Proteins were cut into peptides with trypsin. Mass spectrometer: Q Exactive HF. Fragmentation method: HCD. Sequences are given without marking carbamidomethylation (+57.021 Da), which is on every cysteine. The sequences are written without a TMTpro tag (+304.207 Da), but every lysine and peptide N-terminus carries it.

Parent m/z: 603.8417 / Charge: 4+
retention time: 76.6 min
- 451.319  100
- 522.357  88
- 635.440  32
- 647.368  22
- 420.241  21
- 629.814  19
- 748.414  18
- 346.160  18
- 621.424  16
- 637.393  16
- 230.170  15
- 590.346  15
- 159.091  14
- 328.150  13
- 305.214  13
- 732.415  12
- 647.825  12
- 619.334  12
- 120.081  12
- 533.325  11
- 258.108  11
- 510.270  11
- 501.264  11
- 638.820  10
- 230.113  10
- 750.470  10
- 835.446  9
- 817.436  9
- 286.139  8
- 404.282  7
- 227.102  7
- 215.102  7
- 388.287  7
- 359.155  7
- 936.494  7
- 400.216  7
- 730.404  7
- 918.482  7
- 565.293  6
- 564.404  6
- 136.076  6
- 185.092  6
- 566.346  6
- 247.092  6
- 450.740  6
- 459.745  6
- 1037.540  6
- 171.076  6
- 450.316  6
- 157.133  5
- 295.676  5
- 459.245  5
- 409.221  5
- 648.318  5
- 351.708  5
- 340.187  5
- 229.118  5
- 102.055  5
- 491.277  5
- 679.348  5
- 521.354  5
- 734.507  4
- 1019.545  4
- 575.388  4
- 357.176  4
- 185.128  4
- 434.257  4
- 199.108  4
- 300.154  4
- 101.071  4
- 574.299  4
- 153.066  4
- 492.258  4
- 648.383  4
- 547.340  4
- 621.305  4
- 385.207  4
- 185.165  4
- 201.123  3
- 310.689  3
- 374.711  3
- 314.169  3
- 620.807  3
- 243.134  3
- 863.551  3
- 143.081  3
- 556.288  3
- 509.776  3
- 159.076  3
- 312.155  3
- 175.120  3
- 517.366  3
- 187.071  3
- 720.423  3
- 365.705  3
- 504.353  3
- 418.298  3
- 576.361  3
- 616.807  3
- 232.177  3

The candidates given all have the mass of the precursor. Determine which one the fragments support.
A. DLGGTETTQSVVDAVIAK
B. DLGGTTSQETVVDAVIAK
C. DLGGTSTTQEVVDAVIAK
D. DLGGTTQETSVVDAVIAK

C
Matches among the b and y ions: 9 for A, 10 for B, 12 for C and 9 for D.

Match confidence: firm, 99%
Annotated peaks: y_1+ 451.319, y_2+ 522.357, y_3+ 635.440, b_4+ 647.368, b_1+ 420.241, b_5+ 748.414, b_3+ 590.346, whole tag 305.214, b_2+ 533.325, int QE 258.108, int TQ 230.113, b_6+ 835.446, b_6-H2O+ 817.436, int VDA 286.139, int VD 215.102, int TQE 359.155, b_7+ 936.494, b_5-H2O+ 730.404, b_7-H2O+ 918.482, b_8+ 1037.540, int IA-CO 157.133, int EV 229.118, E immonium 102.055, y_4+ 734.507, int QEV 357.176, int IA 185.128, Q immonium 101.071, int VVDA 385.207, int EV-CO 201.123, int VVD 314.169, int GT 159.076, int DA 187.071, a_5+ 720.423